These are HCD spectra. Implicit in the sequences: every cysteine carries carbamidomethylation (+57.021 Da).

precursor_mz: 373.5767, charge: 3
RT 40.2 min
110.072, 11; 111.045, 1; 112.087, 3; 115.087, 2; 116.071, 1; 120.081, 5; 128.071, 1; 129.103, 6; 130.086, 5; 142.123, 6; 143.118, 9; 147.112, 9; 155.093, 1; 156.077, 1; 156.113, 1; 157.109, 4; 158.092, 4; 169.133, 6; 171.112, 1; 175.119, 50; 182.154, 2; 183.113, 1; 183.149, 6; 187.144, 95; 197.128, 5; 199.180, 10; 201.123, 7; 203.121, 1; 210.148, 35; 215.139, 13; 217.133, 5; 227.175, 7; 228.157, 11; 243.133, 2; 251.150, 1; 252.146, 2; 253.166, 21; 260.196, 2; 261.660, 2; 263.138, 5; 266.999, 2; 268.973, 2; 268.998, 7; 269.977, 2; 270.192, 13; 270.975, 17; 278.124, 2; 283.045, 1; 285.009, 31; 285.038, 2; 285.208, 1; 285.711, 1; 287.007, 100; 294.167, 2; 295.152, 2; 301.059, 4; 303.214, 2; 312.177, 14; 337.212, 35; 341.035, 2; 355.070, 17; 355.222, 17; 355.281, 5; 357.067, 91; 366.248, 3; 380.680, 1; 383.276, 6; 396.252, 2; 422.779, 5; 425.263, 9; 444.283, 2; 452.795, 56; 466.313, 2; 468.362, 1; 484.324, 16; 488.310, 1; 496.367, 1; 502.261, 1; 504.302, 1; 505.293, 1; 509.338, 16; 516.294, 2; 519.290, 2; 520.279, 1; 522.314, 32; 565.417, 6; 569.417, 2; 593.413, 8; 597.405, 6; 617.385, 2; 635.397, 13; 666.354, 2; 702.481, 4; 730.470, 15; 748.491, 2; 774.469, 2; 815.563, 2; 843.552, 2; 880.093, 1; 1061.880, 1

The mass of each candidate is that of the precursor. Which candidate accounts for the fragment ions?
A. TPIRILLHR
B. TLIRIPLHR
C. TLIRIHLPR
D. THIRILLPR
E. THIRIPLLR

TLIRIPLHR, labeled B.

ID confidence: 99%
Assignments:
immonium H	110.07
immonium R-NH3	112.09
y1-H2O	157.11
y1-NH3	158.09
y1	175.12
a2	187.14
b2-H2O	197.13
b2	215.14
y4²⁺	261.66
y2-H2O	294.17
y2-NH3	295.15
y2	312.18
internal LIR	383.28
y6²⁺	396.25
y3	425.26
y7-NH3²⁺	444.28
y7²⁺	452.80
b4-H2O	466.31
b4	484.32
y4-H2O	504.30
y4-NH3	505.29
y8²⁺	509.34
y4	522.31
a5	569.42
b5	597.41
y5	635.40
y6-NH3	774.47